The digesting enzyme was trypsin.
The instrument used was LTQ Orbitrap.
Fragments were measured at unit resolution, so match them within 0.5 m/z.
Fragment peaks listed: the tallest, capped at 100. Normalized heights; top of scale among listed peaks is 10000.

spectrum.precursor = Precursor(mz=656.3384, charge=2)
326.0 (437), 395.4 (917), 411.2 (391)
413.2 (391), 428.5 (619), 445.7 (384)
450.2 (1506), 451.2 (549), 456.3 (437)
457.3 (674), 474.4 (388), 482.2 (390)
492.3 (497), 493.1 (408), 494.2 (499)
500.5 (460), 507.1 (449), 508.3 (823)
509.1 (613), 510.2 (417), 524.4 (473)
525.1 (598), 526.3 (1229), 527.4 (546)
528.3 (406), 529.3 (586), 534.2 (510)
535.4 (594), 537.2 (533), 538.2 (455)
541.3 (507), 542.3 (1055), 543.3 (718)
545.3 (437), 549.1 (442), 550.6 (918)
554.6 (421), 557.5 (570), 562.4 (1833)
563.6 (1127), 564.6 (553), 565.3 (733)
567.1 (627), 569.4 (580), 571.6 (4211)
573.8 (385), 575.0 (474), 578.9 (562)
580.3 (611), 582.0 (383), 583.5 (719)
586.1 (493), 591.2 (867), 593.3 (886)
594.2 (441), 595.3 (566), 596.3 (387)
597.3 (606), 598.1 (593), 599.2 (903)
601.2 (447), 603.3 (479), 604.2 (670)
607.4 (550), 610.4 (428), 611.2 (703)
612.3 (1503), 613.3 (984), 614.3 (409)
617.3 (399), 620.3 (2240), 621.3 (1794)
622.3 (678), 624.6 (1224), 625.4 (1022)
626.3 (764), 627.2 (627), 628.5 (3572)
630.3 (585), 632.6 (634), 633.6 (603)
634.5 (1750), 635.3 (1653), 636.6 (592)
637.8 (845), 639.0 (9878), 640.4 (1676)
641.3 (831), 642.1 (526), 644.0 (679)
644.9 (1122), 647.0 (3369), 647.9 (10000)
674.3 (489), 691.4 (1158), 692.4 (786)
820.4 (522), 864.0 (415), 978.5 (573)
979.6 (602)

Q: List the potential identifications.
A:
* VAYGTEAGLFQR [very high, 99%]

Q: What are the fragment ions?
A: y3 (450.2), y5 (620.3), y6 (691.4), y7 (820.4), y9 (978.5), y10++ (571.6), b5 (492.3), b6 (621.3), y10-H2O++ (562.4), a6 (593.3), p-H2O++ (647.0), y3 M+1 (451.2), b6 M+1 (622.3)

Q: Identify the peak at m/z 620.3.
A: For m/z 620.3, the assignment is y5: the last 5 residues (GLFQR), charge 1+.

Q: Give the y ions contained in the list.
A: y3, y5, y6, y7, y9 and y10.

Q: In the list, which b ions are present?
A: b5 and b6.